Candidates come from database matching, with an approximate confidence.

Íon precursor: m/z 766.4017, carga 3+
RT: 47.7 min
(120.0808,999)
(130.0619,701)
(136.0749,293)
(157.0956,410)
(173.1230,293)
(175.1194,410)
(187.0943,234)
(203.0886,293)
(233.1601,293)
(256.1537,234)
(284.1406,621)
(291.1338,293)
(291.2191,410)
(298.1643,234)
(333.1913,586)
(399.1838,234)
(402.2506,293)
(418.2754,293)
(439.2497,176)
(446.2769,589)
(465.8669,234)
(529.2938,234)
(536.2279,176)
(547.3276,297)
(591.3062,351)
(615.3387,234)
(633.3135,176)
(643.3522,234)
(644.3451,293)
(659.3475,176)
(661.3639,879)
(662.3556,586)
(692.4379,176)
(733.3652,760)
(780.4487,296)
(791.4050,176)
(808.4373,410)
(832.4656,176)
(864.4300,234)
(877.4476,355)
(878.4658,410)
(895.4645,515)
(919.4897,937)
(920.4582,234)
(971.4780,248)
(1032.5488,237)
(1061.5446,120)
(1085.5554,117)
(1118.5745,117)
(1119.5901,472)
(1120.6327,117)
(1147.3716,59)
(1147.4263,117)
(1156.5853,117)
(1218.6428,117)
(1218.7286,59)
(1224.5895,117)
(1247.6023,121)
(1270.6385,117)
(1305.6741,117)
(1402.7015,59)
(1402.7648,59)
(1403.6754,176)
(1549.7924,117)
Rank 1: [iTRAQ4plex]-STITNFSPWSISVAASTIDR 99%
Mods: an iTRAQ 4-plex tag on the N-terminus | Theoretical neutral mass: 2296.1821 Da | Precursor error: +0.5 ppm | Backbone bonds with an ion: 14 of 19 | Protein's organism: Corchorus olitorius | Measured neutral mass: 2296.183 Da | Residues whose order the peaks leave open: S1-T2, V13-A14, S16-D19
Identified fragments:
(120.0808,999) = imm. F
(130.0619,701) = ?
(136.0749,293) = ?
(157.0956,410) = ?
(173.1230,293) = ?
(175.1194,410) = y1
(187.0943,234) = ?
(203.0886,293) = ?
(233.1601,293) = ?
(256.1537,234) = ?
(284.1406,621) = internal PW
(291.1338,293) = ?
(291.2191,410) = ?
(298.1643,234) = ?
(333.1913,586) = b2
(399.1838,234) = ?
(402.2506,293) = ?
(418.2754,293) = a3
(439.2497,176) = ?
(446.2769,589) = b3
(465.8669,234) = ?
(529.2938,234) = ?
(536.2279,176) = ?
(547.3276,297) = b4
(591.3062,351) = y5
(615.3387,234) = ?
(633.3135,176) = ?
(643.3522,234) = b5-18
(644.3451,293) = b5-17
(659.3475,176) = ?
(661.3639,879) = b5
(662.3556,586) = y6
(692.4379,176) = ?
(733.3652,760) = ?
(780.4487,296) = ?
(791.4050,176) = b6-17
(808.4373,410) = b6
(832.4656,176) = y8
(864.4300,234) = ?
(877.4476,355) = b7-18
(878.4658,410) = ?
(895.4645,515) = b7
(919.4897,937) = y9
(920.4582,234) = ?
(971.4780,248) = ?
(1032.5488,237) = y10
(1061.5446,120) = ?
(1085.5554,117) = ?
(1118.5745,117) = ?
(1119.5901,472) = y11
(1120.6327,117) = ?
(1147.3716,59) = ?
(1147.4263,117) = ?
(1156.5853,117) = ?
(1218.6428,117) = ?
(1218.7286,59) = ?
(1224.5895,117) = ?
(1247.6023,121) = b10-18
(1270.6385,117) = ?
(1305.6741,117) = y12
(1402.7015,59) = ?
(1402.7648,59) = ?
(1403.6754,176) = ?
(1549.7924,117) = ?

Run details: The specimen is from Corchorus olitorius. Sample details: run type: fraction series; material: seedling extracellular matrix; extract: CaCl2-extracted cell wall proteins; itraq mix: uninfected control (114), Macrophomina phaseolina infected 24 h (115), 48 h (116), 96 h (117); fraction: SCX fraction 3. Proteolytic enzyme: trypsin. Spectra were acquired on TripleTOF 6600.